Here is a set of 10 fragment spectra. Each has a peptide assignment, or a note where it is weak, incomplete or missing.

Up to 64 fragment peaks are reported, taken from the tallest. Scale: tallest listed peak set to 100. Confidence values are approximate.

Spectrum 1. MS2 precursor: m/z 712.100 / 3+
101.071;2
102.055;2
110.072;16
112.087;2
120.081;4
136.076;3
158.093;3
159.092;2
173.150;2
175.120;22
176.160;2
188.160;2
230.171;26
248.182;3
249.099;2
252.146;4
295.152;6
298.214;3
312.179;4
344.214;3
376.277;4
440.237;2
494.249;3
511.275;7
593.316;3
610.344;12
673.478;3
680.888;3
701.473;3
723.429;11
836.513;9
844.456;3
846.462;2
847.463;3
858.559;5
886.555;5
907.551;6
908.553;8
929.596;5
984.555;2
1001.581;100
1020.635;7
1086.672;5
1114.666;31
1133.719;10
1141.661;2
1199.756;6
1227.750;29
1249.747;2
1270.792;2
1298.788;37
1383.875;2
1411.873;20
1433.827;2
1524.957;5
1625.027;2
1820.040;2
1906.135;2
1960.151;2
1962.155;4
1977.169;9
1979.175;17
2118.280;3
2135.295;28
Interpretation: (+229.16)-NK(+229.16)GQDLLALIVAQHR
Chance of being right: 99%
Other possibilities: none
Interpreted peaks: imm Q at 101.071 | imm H at 110.072 | imm R-NH3 at 112.087 | y1-NH3 at 158.093 | y1 at 175.120 | cleaved tag at 230.171 | y2-NH3 at 295.152 | LLA internal at 298.214 | y2 at 312.179 | b1 at 344.214 | y3 at 440.237 | y4-NH3 at 494.249 | y4 at 511.275 | y5-NH3 at 593.316 | y5 at 610.344 | a2 at 673.478 | b2 at 701.473 | y6 at 723.429 | y7 at 836.513 | a4 at 858.559 | b4 at 886.555 | y8 at 907.551 | b5-NH3 at 984.555 | b5 at 1001.581 | y9 at 1020.635 | a6 at 1086.672 | b6 at 1114.666 | y10 at 1133.719 | a7 at 1199.756 | b7 at 1227.750 | a8 at 1270.792 | b8 at 1298.788 | a9 at 1383.875 | b9 at 1411.873 | y13 at 1433.827 | b10 at 1524.957

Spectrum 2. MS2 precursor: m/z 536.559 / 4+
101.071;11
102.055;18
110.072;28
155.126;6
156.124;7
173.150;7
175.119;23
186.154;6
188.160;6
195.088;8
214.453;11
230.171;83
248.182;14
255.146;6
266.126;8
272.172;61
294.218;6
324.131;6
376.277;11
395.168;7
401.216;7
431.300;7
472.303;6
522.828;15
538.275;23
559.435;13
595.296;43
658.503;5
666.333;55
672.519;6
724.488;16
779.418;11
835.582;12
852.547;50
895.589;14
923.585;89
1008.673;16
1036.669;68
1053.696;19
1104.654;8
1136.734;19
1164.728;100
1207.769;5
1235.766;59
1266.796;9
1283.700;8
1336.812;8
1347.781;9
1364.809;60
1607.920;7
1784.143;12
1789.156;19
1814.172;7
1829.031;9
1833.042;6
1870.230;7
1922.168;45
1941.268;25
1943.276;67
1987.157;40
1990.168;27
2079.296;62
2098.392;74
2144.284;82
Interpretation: (+229.16)-K(+229.16)HQALQAEIAGHEPR
Chance of being right: 99%
Other possibilities: none
Interpreted peaks: imm Q at 101.071 | imm E at 102.055 | imm H at 110.072 | y1 at 175.119 | GH internal at 195.088 | cleaved tag at 230.171 | y2-NH3 at 255.146 | HQ internal at 266.126 | y2 at 272.172 | b1 2+ at 294.218 | GHE internal at 324.131 | AGHE internal at 395.168 | y3 at 401.216 | y4 at 538.275 | a1 at 559.435 | y5 at 595.296 | y6 at 666.333 | b2 at 724.488 | y7 at 779.418 | b3 at 852.547 | a4 at 895.589 | b4 at 923.585 | a5 at 1008.673 | b5 at 1036.669 | a6 at 1136.734 | b6 at 1164.728 | a7 at 1207.769 | b7 at 1235.766 | a8 at 1336.812 | b8-NH3 at 1347.781 | b8 at 1364.809

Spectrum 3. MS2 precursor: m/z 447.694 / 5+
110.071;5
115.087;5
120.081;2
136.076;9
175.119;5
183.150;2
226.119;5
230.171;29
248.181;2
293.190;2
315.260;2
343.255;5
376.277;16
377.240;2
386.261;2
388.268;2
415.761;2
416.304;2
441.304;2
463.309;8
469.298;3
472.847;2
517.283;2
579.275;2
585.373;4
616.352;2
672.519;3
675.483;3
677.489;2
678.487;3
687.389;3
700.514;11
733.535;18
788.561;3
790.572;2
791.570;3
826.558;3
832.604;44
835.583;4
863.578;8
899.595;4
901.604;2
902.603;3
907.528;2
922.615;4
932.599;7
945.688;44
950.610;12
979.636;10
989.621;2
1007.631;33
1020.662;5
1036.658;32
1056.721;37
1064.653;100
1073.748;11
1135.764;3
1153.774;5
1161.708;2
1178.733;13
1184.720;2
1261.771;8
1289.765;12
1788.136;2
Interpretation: (+229.16)-IK(+229.16)YSGGPQIVK(+229.16)K(+229.16)
Chance of being right: 99%
Other possibilities: none
Interpreted peaks: imm Y at 136.076 | PQ internal at 226.119 | cleaved tag at 230.171 | a1 at 315.260 | b1 at 343.255 | y1 at 376.277 | a2 at 672.519 | b2 at 700.514 | y2 at 733.535 | y3 at 832.604 | a3 at 835.583 | b3 at 863.578 | a4 at 922.615 | b4-H2O at 932.599 | y4 at 945.688 | b4 at 950.610 | a5 at 979.636 | b5-H2O at 989.621 | b5 at 1007.631 | a6 at 1036.658 | y5-NH3 at 1056.721 | b6 at 1064.653 | y5 at 1073.748 | y6-NH3 at 1153.774 | b7 at 1161.708 | a8 at 1261.771 | b8 at 1289.765

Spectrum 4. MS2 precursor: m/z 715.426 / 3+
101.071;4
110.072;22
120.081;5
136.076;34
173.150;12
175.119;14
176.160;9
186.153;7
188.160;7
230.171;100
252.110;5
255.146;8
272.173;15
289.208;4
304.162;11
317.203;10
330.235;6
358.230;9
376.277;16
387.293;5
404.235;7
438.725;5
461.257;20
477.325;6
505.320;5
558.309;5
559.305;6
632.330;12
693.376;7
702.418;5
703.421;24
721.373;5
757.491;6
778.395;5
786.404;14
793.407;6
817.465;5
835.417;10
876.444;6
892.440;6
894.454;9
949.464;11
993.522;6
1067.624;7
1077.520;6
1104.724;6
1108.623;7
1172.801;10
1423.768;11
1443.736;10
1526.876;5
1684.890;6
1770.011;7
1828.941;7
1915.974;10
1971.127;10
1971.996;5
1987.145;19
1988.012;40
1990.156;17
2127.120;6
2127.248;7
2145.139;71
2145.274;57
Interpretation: (+229.16)-QQNQALEK(+229.16)QLEK(+229.16)
Chance of being right: 90%
Other possibilities: none
Interpreted peaks: imm Q at 101.071 | cleaved tag at 230.171 | a1 at 330.235 | b1 at 358.230 | y1 at 376.277 | y2 at 505.320 | b9 at 1526.876 | y11-NH3 at 1770.011

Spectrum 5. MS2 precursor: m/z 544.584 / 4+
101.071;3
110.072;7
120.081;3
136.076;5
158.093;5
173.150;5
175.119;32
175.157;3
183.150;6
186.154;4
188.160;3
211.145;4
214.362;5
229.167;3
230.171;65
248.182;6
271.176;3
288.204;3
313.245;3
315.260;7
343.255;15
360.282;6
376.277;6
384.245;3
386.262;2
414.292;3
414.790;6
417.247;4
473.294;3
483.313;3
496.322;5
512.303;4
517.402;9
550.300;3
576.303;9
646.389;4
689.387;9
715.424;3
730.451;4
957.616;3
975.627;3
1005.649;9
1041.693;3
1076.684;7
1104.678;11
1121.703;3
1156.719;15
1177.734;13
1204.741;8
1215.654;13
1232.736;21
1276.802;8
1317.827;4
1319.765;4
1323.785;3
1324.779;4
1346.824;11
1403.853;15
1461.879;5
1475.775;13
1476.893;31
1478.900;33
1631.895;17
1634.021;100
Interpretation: (+229.16)-M(+15.99)AGAIPLVTAGSQK(+229.16)K(+229.16)
Chance of being right: 90%
Other possibilities: none
Interpreted peaks: imm Q at 101.071 | cleaved tag at 230.171 | y1 at 376.277 | b2-CH4SO at 384.245 | y10 3+ at 496.322 | b4-CH4SO at 512.303 | b4 at 576.303 | b5 at 689.387 | y5 at 1005.649 | y6 at 1076.684 | y7 at 1177.734 | y8 at 1276.802

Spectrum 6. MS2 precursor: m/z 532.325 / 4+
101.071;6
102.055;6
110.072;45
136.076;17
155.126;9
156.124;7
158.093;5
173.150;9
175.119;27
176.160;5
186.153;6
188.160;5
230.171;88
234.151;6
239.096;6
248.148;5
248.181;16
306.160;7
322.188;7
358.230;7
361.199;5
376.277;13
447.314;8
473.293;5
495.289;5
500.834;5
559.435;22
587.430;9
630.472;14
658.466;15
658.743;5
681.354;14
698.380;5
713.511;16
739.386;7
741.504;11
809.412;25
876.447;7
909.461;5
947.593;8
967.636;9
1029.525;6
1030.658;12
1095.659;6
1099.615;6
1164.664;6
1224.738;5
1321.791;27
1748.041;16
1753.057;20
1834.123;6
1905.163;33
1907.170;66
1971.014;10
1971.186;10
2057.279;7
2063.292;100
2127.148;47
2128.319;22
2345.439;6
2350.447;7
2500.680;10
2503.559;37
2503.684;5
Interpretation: (+229.16)-K(+229.16)AM(+15.99)PGAEYK(+229.16)AK(+229.16)
Chance of being right: 90%
Other possibilities: none
Interpreted peaks: imm E at 102.055 | imm Y at 136.076 | cleaved tag at 230.171 | y1 at 376.277 | y2 at 447.314 | a1 at 559.435 | b1 at 587.430 | a2 at 630.472 | b2 at 658.466 | b3-CH4SO at 741.504 | y4 at 967.636 | b7-CH4SO at 1095.659 | y7 at 1224.738 | y8 at 1321.791

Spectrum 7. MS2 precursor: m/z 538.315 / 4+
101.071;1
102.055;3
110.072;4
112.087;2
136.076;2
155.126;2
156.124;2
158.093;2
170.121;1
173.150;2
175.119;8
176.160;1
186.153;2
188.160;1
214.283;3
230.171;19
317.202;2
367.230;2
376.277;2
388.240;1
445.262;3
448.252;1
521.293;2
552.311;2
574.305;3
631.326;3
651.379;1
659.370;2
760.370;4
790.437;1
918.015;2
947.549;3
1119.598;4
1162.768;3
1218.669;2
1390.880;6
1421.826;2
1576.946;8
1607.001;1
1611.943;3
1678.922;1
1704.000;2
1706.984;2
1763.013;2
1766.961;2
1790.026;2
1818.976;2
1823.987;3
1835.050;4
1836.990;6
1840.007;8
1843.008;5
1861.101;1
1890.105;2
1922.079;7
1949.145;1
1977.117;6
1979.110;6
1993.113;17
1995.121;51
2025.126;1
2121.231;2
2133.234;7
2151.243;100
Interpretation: (+229.16)-SAGEGEVEK(+229.16)K(+229.16)SVSR
Chance of being right: 90%
Other possibilities: none
Interpreted peaks: imm E at 102.055 | imm R-NH3 at 112.087 | y1-NH3 at 158.093 | y1 at 175.119 | cleaved tag at 230.171 | b1 at 317.202 | b2 at 388.240 | b3 at 445.262 | y4 at 448.252 | b4 at 574.305 | b5 at 631.326 | b6 at 760.370 | y6 at 1162.768 | y8 at 1390.880 | y10 at 1576.946 | y12 at 1763.013 | b11 at 1790.026

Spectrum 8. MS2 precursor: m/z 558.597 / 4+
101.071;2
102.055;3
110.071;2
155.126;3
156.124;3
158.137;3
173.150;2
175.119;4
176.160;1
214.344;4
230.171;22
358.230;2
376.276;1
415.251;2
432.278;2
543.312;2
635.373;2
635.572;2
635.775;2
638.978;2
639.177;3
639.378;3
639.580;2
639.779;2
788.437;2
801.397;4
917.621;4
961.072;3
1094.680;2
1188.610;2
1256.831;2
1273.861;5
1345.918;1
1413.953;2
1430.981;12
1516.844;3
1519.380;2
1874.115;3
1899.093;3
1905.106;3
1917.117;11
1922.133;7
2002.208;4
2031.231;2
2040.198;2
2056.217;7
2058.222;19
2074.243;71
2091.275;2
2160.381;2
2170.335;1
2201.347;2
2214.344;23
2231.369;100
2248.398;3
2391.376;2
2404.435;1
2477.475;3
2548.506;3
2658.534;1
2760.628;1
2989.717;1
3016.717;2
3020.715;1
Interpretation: (+229.16)-NTGSPDRK(+229.16)PSK(+229.16)K(+229.16)
Chance of being right: 90%
Other possibilities: none
Interpreted peaks: cleaved tag at 230.171 | y1 at 376.276 | b6 at 801.397 | y4 at 917.621 | y6-NH3 at 1413.953 | y6 at 1430.981 | prec at 2231.369

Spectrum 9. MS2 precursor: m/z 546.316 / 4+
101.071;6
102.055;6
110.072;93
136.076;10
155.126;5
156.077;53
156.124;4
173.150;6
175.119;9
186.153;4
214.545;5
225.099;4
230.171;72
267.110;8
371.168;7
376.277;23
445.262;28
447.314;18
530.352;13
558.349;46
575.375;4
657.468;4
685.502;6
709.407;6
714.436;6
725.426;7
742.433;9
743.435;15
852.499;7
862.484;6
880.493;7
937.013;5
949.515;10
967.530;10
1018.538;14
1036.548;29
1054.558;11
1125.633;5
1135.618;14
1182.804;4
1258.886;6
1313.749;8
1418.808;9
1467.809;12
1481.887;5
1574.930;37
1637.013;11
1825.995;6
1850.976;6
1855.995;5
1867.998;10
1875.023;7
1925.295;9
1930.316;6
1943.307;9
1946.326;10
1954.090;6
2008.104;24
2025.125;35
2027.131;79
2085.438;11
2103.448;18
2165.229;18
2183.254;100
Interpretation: (+229.16)-ITDREEK(+229.16)YNQAK(+229.16)
Chance of being right: 90%
Other possibilities: none
Interpreted peaks: imm Q at 101.071 | imm E at 102.055 | imm Y at 136.076 | cleaved tag at 230.171 | y1 at 376.277 | y2 at 447.314 | y3-NH3 at 558.349 | y3 at 575.375 | b7-NH3 at 1313.749 | y8 at 1467.809

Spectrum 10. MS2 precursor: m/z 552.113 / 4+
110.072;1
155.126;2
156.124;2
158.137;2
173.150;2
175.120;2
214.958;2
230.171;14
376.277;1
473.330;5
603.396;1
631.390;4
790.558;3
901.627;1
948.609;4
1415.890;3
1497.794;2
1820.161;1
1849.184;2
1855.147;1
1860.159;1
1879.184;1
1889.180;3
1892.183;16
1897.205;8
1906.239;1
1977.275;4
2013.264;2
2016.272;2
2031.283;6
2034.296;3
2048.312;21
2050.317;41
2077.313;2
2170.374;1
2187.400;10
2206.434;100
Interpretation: (+229.16)-ASTK(+229.16)PK(+229.16)DK(+229.16)GK(+229.16)
Chance of being right: 60%
Other possibilities: other 40%
Interpreted peaks: cleaved tag at 230.171 | y1 at 376.277 | y3 at 790.558 | b7 at 1415.890

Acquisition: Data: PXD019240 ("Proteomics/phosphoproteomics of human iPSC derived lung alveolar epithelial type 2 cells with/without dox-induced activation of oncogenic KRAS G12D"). Source organism: Homo sapiens. Proteolytic enzyme: trypsin. Spectrometer: Q Exactive HF-X. Processing: isotope clusters collapsed and converted to charge 1; other peaks left as measured.